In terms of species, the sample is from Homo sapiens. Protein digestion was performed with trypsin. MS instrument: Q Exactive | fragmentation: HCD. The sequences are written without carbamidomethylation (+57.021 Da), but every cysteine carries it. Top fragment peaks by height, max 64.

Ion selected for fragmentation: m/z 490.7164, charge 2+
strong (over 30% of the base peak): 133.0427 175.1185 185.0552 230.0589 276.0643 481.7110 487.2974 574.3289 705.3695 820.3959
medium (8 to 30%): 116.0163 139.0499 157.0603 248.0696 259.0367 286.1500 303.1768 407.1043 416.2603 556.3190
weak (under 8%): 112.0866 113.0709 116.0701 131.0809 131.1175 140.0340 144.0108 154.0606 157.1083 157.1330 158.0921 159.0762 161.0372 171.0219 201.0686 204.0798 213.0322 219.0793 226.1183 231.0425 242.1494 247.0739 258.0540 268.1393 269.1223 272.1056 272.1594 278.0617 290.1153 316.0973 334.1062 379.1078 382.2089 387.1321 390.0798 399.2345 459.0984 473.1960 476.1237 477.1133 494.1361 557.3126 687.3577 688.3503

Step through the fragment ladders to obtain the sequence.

A precursor at m/z 490.7164 with charge 2+ means a neutral mass of 979.418 Da.

y series | from C-terminus | start H2O + H+ (19.018):
y1 175.1185: +156.1007 = R
y2 303.1768: +128.0583 = Q
y3 416.2603: +113.0835 = L/I
y4 487.2974: +71.0371 = A
y5 574.3289: +87.0315 = S
y6 705.3695: +131.0406 = M
y7 820.3959: +115.0264 = D
Step from the last y ion to MH+: 160.03 = C(+57.02)

b series read N-terminus first; origin at a proton (1.007):
b2 276.0643: +275.0570 = a gap that may be C(+57.02) + D (this step gives no order)
b3 407.1043: +131.0400 = M
b4 494.1361: +87.0318 = S

The peptide comes out as CDMSALQR, calculated mass 979.422 Da. Note that the steps do not separate L from I.

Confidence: near certain
Fragment matches: 112.0866 immonium R-NH3; 131.0809 internal SA-CO; 133.0427 a1; 157.1083 y1-H2O; 158.0921 y1-NH3; 159.0762 internal SA; 175.1185 y1; 201.0686 internal MS-H2O; 219.0793 internal MS; 242.1494 internal LQ; 247.0739 internal DM; 248.0696 a2; 258.0540 b2-H2O; 272.1056 internal MSA-H2O; 272.1594 internal SAL; 276.0643 b2; 286.1500 y2-NH3; 290.1153 internal MSA; 303.1768 y2; 316.0973 internal DMS-H2O; 334.1062 internal DMS; 379.1078 a3; 399.2345 y3-NH3; 407.1043 b3; 416.2603 y3; 476.1237 b4-H2O; 481.7110 precursor-H2O++; 487.2974 y4; 494.1361 b4; 556.3190 y5-H2O; 574.3289 y5; 687.3577 y6-H2O; 705.3695 y6; 820.3959 y7